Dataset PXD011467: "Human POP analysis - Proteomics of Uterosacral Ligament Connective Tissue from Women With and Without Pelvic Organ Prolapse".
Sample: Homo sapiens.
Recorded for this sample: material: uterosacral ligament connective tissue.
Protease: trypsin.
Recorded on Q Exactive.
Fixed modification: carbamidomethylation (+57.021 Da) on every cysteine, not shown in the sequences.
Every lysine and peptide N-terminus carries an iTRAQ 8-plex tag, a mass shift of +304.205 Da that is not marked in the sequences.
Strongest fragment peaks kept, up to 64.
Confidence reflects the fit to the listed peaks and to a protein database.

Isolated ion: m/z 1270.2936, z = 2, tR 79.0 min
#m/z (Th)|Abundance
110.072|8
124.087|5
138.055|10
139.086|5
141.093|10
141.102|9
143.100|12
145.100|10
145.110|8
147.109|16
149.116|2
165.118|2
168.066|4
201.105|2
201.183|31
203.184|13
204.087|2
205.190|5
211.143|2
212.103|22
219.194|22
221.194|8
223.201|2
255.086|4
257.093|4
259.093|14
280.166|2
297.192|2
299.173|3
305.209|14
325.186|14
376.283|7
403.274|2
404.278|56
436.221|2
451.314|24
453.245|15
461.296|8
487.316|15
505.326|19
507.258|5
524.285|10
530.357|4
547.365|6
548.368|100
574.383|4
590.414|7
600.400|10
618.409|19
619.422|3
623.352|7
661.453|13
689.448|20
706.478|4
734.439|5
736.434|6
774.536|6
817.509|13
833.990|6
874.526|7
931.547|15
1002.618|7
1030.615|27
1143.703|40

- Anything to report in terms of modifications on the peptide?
  No modifications to list.

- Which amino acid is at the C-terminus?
  That is lysine (K).

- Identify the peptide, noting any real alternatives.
  VTIAQGGVLPNIQAVLLPK (firm)

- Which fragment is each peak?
  548.368 [y2], 404.278 [b1], 1143.703 [b9], 1030.615 [b8], 451.314 [y1], 212.103 [PN internal], 689.448 [b4], 505.326 [b2], 618.409 [b3], 453.245 [PNIQ internal], 931.547 [b7], 487.316 [b2-18], 305.209 [whole tag], 325.186 [LPN internal], 661.453 [y3], 817.509 [b5], 600.400 [b3-18], 623.352 [PNIQAV internal], 874.526 [b6], 376.283 [a1], 1002.618 [a8], 590.414 [a3], 774.536 [y4], 530.357 [y2-18], 299.173 [QAV internal], 211.143 [LP internal]